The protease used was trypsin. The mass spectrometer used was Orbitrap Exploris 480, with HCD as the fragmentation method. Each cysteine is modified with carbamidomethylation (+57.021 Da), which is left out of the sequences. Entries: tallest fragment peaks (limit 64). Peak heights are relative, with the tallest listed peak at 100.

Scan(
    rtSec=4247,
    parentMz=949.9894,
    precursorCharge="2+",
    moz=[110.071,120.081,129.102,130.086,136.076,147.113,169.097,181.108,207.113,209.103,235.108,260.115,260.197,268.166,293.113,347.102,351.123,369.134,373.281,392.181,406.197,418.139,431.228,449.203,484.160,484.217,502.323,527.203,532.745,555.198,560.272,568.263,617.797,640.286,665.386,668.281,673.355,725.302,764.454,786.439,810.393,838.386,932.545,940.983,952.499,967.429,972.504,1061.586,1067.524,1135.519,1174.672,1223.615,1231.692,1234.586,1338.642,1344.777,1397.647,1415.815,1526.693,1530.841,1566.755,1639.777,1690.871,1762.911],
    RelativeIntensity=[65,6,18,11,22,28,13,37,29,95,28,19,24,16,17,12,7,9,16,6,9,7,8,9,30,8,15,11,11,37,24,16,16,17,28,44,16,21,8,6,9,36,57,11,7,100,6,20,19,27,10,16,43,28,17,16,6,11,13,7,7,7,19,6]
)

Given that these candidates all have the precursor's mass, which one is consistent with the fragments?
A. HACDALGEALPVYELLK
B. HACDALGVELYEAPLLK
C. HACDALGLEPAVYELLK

C
Matches among the b and y ions: 25 for A, 17 for B and 31 for C.

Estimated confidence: 99%
Peak annotations: 967.429 b9; 209.103 b2; 110.071 immonium H; 932.545 y8; 668.281 b6; 1231.692 y11; 555.198 b5; 181.108 a2; 838.386 b8; 484.160 b4; 665.386 y5; 1234.586 b12; 147.113 y1; 1135.519 b11; 560.272 internal PAVYE; 260.197 y2; 136.076 immonium Y; 725.302 b7; 1061.586 y9; 1690.871 y15; 129.102 y1-H2O; 293.113 internal YE; 640.286 a6; 373.281 y3; 568.263 b11++; 617.797 b12++; 268.166 internal PAV; 1344.777 y12; 673.355 internal PAVYEL; 502.323 y4; 169.097 internal PA; 1526.693 b14; 347.102 internal ACD; 130.086 y1-NH3; 527.203 a5; 940.983 precursor-H2O++; 532.745 b10++; 1415.815 y13; 1174.672 y10; 810.393 a8; 369.134 b3; 406.197 internal YEL; 764.454 y6; 484.217 b9++; 431.228 internal PAVY; 1639.777 b15; 1530.841 y14; 418.139 internal ACDA; 351.123 b3-H2O; 392.181 internal VYE; 1397.647 b13